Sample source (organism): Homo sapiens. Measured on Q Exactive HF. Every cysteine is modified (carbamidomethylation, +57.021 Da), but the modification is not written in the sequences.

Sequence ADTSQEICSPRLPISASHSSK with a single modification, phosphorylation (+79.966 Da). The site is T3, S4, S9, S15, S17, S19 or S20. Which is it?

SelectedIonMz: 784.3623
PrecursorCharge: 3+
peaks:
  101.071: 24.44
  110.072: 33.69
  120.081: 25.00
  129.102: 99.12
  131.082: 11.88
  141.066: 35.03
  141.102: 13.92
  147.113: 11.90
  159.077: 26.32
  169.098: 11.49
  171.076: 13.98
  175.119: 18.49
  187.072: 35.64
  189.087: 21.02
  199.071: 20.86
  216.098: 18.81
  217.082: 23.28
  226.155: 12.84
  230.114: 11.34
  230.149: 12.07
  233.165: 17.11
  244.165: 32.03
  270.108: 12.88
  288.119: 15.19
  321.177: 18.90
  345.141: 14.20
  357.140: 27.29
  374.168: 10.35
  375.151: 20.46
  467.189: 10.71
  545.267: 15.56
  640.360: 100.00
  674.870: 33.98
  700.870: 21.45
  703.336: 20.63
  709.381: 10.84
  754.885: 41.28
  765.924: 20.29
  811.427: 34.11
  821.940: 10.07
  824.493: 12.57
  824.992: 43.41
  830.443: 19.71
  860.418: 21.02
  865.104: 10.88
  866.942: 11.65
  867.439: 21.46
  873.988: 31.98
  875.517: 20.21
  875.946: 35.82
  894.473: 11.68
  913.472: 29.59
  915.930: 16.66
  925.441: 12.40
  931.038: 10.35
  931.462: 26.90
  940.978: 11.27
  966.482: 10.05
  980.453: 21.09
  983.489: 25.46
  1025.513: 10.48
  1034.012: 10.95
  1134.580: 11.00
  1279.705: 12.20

The ion evidence from b4 at 375.151 and y15^2 at 860.418 matches a modified S9 and not a modification on S4. The ion evidence from b3 at 288.119, b4 at 375.151 and y15^2 at 860.418 matches a modified S9 and not a modification on T3. y12^2 at 640.360, y7 at 703.336 and y9 at 913.472 will fit S9 but will not fit S15. The modification sits at S9, so the peptide is ADTSQEICS(+79.97)PRLPISASHSSK.

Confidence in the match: firm
Peak identities: 101.071 -> immonium Q, 110.072 -> immonium H, 129.102 -> y1-H2O, 147.113 -> y1, 159.077 -> a2, 171.076 -> TS-H2O internal, 187.072 -> b2, 189.087 -> TS internal, 199.071 -> DT-H2O internal, 216.098 -> SQ internal, 217.082 -> DT internal, 270.108 -> b3-H2O, 288.119 -> b3, 321.177 -> y3, 345.141 -> SQE internal, 357.140 -> b4-H2O, 375.151 -> b4, 545.267 -> y5, 640.360 -> y12^2, 674.870 -> y13-H3PO4^2, 703.336 -> y7, 754.885 -> y14-H3PO4^2, 811.427 -> y15-H3PO4^2, 860.418 -> y15^2, 875.946 -> y16-H3PO4^2, 913.472 -> y9, 915.930 -> y16-H2O^2, 980.453 -> y17-NH3^2, 983.489 -> y18-H3PO4^2, 1034.012 -> y19-H3PO4^2, 1279.705 -> y12